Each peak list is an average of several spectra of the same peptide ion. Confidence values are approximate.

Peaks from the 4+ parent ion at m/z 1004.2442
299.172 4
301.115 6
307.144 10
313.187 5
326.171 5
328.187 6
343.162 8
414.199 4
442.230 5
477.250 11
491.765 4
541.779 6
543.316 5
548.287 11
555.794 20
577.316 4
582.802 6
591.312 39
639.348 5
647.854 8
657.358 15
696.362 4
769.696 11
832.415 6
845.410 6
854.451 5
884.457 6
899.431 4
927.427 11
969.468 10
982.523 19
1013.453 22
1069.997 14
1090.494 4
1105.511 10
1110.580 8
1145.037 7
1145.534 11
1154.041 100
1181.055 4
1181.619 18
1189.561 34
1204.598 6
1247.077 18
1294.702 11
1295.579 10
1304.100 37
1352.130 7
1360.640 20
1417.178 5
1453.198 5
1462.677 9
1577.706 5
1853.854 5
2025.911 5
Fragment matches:
y2 +C[Carbamidomethyl]K 307.14
y4 +GL 477.25
y5 +A 548.29
y7 +HF 832.42
y10 +SRE 1204.60
y12 +EE 1462.68
y13 +D 1577.71
y15 +YL 1853.85
y15++ 927.43
y17 +GD 2025.91
y17++ 1013.45
y18++ +L 1070.00
y19++ +A 1105.51
y20++ +P 1154.04
y20+++ 769.70
y21++ +A 1189.56
y22++ +D 1247.08
y23++ +N 1304.10
y24++ +L 1360.64
y25++ +L 1417.18
b3 +VLD 328.19
b5 +SK 543.32
b6 +N 657.36
b8++ +PE 442.23
b9 +V 982.52
b9++ 491.77
b10 +Q 1110.58
b10++ 555.79
b11 +A 1181.62
b11++ 591.31
b12 +L 1294.70
b12++ 647.85
b16++ 854.45
y20-H2O++ 1145.04
y20-NH3++ 1145.53
y21-NH3++ 1181.06
y23-NH3++ 1295.58
y24-NH3++ 1352.13
b6-H2O 639.35
b11-NH3++ 582.80
internal-VQA 299.17
internal-NDA 301.12
internal-QAL 313.19
internal-PEV 326.17
internal-LND 343.16
internal-LNDA 414.20
Shortlist:
1) VLDSKNPEVQALLNDAPALGDYLDEESREHFAGLC[Carbamidomethyl]K [99%]
Formula: C174H273N47O60S; Calculated mass: 4012.9477 Da; Explained intensity: 92%; Bonds covered: 23 of 35; Stretches of unproven order: V1-D3, S4-K5, P7-E8, G20-D21, Y22-L23, S27-E29, H30-F31, G33-L34, C35-K36

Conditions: Derived from Escherichia coli. These are HCD spectra.